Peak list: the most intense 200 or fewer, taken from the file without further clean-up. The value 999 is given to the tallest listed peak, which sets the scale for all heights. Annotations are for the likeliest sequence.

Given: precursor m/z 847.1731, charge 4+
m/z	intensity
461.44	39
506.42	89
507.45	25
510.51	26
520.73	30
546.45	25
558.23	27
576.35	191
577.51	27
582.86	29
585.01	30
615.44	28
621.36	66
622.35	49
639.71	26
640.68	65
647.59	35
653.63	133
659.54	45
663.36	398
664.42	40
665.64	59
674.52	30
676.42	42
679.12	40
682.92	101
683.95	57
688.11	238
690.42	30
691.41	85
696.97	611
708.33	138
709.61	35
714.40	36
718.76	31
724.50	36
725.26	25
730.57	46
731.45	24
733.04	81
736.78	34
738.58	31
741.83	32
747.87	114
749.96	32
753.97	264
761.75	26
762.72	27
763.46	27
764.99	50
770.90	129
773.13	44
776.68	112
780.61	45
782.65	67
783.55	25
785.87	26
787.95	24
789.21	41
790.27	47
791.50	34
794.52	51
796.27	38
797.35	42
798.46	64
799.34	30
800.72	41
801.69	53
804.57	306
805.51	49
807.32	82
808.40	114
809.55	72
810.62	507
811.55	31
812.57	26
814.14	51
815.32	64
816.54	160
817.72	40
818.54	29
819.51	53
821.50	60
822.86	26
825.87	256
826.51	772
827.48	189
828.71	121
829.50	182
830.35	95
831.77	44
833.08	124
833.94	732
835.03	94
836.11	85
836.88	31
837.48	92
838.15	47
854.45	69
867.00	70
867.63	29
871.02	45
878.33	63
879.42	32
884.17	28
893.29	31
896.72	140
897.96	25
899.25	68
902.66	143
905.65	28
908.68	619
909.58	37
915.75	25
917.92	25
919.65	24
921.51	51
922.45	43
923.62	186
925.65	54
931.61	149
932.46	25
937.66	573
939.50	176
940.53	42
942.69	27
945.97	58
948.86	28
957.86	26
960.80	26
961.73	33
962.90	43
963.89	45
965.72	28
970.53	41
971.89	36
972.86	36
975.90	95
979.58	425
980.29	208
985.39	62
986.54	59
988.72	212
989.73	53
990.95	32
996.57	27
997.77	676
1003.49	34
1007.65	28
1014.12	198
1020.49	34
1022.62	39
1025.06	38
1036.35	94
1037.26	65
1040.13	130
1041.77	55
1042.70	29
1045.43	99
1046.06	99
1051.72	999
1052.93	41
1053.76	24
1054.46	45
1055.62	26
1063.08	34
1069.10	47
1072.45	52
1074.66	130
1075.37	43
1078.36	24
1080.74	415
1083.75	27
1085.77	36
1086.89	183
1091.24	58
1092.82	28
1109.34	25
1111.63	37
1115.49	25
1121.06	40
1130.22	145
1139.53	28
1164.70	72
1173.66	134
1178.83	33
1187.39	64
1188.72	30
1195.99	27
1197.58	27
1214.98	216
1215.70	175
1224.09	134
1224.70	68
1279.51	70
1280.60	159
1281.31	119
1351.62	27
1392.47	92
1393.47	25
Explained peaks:
  576.35 y5
  663.36 y6 +S
  826.51 y7 +Y
  939.50 y8 +L
  770.90 y14++
  997.77 y18++
  696.97 b12++
  923.62 b16++
  1086.89 b19++ +PTQ
  1130.22 b20++ +S
  1173.66 b21++ +S
  1224.09 b22++ +T
  1280.60 b23++ +L
  908.68 b24+++ +Y
  937.66 b25+++ +S
  1051.72 b28+++ +NN(+0.98)I
  1080.74 b29+++ +S
  808.40 y7-H2O
  988.72 y18-H2O++
  577.51 y5 isotope
  664.42 y6 isotope
  809.55 y7-H2O isotope
  940.53 y8 isotope
Best candidate: YNDVTHIGYTDLPSRLPTQSSTLYSNN(+0.98)ISK, about even; YNDVTHIGYTDLPSRLPTQSSTLYSN(+0.98)NISK, about even
Too few site-determining ions to place the modification firmly.
Organism: Magallana gigas
Neutral mass: 3384.663 Da

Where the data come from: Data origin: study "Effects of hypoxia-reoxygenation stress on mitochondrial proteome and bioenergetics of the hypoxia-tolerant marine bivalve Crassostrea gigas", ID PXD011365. Organism: Magallana gigas. The sample: material: gill mitochondria. The digest was prepared with trypsin. MS2 fragmentation method: CID. Expect fragment mass errors of up to 0.5 m/z.